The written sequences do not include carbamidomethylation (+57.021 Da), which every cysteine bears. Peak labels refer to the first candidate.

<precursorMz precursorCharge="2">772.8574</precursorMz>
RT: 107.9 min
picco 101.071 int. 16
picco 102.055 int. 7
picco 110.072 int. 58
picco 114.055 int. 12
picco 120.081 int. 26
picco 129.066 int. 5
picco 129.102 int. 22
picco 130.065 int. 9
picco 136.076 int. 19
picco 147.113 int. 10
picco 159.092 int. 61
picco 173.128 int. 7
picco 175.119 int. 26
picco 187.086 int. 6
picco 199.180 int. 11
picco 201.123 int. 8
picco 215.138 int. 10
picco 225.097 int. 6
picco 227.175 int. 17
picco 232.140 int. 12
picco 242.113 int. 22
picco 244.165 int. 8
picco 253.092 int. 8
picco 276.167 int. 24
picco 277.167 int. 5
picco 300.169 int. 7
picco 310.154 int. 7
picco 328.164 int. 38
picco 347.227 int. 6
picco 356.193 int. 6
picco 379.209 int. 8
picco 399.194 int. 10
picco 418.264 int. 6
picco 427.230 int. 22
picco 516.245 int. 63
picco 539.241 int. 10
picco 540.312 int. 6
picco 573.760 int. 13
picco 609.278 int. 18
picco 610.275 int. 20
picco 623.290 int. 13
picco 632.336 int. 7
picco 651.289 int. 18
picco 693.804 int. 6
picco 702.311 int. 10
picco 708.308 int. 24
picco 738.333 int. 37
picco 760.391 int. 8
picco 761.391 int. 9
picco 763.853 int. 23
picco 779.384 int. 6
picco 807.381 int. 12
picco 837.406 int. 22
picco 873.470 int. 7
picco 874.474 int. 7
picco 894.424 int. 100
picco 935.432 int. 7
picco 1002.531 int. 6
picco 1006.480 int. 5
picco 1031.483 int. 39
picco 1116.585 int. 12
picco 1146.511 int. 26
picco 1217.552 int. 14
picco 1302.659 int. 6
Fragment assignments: 175.119 is y1 +R, 232.140 is y2 +G, 379.209 is y3 +F, 539.241 is y4 +C, 610.275 is y5 +A, 738.333 is y6 +Q, 837.406 is y7 +V, 894.424 is y8 +G, 1031.483 is y9 +H, 516.245 is y9^2+, 1146.511 is y10 +D, 573.760 is y10^2+, 1217.552 is y11 +A, 609.278 is y11^2+, 702.311 is y12^2+ +W, 328.164 is b2 +(fo)-LW, 651.289 is b5 +ADH, 708.308 is b6 +G, 807.381 is b7 +V, 935.432 is b8 +Q, 1006.480 is b9 +A, 693.804 is y12-17^2+, 310.154 is b2-18, 300.169 is a2, 623.290 is a5, 779.384 is a7, 763.853 is precursor-18^2+, 225.097 is internal-DH-28, 253.092 is internal-DH, 356.193 is internal-GVQA, 101.071 is imm. Q, 110.072 is imm. H, 120.081 is imm. F, 159.092 is imm. W
Best hit: (fo)-LWADHGVQACFGR
Probability: 80%
Lower-ranked matches: none of these 20%

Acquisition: Biological source: Mus musculus. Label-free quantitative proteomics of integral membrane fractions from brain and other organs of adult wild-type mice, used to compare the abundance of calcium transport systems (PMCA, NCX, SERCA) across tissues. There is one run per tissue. Cleaved with trypsin.